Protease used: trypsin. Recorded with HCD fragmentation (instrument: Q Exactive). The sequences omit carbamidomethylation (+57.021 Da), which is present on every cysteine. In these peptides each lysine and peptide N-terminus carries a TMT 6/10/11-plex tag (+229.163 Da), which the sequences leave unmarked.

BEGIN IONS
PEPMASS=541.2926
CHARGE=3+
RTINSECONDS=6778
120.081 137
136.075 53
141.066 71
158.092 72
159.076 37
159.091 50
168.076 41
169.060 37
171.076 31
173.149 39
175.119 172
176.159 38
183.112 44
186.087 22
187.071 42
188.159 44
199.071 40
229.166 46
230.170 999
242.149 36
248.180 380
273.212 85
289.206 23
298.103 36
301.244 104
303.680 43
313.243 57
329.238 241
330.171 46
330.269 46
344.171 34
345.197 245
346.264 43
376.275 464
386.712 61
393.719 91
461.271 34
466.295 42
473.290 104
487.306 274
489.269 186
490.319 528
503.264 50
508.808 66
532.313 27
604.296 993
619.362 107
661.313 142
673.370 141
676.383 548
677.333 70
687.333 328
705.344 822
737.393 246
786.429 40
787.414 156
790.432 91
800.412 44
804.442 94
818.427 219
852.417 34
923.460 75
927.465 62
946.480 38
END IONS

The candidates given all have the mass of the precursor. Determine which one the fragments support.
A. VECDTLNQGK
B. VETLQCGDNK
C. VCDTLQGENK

(C)

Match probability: 99%
Ion assignments: 376.275: y1+, 490.319: y2+, 619.362: y3+, 676.383: y4+, 804.442: y5+, 329.238: b1+, 489.269: b2+, 604.296: b3+, 705.344: b4+, 818.427: b5+, 946.480: b6+, 473.290: y2-NH3+, 786.429: y5-H2O+, 787.414: y5-NH3+, 393.719: y5-H2O++, 687.333: b4-H2O+, 800.412: b5-H2O+, 301.244: a1+, 461.271: a2+, 790.432: a5+, 158.092: QG-CO internal, 159.076: GE-CO internal, 169.060: GE-H2O internal, 186.087: QG internal, 187.071: GE internal, 242.149: LQ internal, 230.170: cleaved tag